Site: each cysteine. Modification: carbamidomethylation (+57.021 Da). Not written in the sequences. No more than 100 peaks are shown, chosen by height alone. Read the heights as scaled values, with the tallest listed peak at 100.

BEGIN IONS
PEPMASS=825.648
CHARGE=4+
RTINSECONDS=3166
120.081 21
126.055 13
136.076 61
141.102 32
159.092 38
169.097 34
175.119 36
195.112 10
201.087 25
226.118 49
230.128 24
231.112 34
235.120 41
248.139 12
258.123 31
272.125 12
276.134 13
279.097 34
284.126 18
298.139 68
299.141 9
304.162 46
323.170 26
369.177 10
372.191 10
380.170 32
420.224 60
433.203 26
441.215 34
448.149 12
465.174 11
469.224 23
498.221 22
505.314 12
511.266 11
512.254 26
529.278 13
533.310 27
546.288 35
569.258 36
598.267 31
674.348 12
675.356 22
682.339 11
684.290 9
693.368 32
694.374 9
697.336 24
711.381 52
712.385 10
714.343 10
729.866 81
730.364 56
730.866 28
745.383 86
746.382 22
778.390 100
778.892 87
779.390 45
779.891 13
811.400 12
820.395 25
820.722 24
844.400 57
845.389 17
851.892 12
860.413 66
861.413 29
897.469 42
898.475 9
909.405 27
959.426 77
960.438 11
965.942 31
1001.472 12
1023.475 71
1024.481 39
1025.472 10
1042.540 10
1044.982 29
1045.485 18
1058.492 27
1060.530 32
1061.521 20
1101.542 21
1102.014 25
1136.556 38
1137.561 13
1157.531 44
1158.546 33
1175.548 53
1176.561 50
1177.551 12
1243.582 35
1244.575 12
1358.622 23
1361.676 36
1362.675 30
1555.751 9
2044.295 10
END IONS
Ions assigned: 175.119 = y1; 304.162 = y2; 433.203 = y3; 546.288 = y4; 674.348 = y5; 745.383 = y6; 860.413 = y7; 1023.475 = y8; 1136.556 = y9; 1361.676 = y11; 729.866 = y12²⁺; 778.390 = y13²⁺; 235.120 = b2; 511.266 = b4; 711.381 = b6; 897.469 = b7; 1060.530 = b8; 1175.548 = b9; 380.170 = b3-H2O; 693.368 = b6-H2O; 1157.531 = b9-H2O; 141.102 = internal PA-CO; 169.097 = internal PA; 195.112 = internal PP; 201.087 = internal AE; 226.118 = internal PQ; 272.125 = internal AEA; 279.097 = internal YD; 284.126 = internal DPA; 298.139 = internal PAE; 323.170 = internal PPQ; 369.177 = internal PAEA; 420.224 = internal PPPQ; 465.174 = internal WYD; 498.221 = internal PAEAE; 533.310 = internal PPPQI; 569.258 = internal PAEAEA; 714.343 = internal PPQIYD; 136.076 = Imm-Y; 159.092 = Imm-W; 299.141 = internal PAE M+1; 675.356 = y5 M+1; 694.374 = b6-H2O M+1; 712.385 = b6 M+1; 730.364 = y12²⁺ M+1; 730.866 = y12²⁺ M+2; 746.382 = y6 M+1; 778.892 = y13²⁺ M+1; 779.390 = y13²⁺ M+2; 779.891 = y13²⁺ M+3; 861.413 = y7 M+1; 898.475 = b7 M+1; 1024.481 = y8 M+1; 1137.561 = y9 M+1; 1176.561 = b9 M+1; 1362.675 = y11 M+1
Assignment: HPYITVWYDPAEAEAPPPQIYDAQLEER selected as M+1 - fairly high
Monoisotopic mass: 3297.5619 Da; Intensity explained: 68%; Source protein: Mitogen-activated protein kinase 9 (MAPK9, P45984); Position in protein: 318-345; Organism: Homo sapiens; Neutral mass: 3298.563 Da (M+1 peak); Order not shown by the fragments: H1-P2, Y3-I4, T5-V6, P10-A15, P18-Q19

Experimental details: organism=Homo sapiens. Digestion was done with trypsin. MS/MS fragmentation: HCD.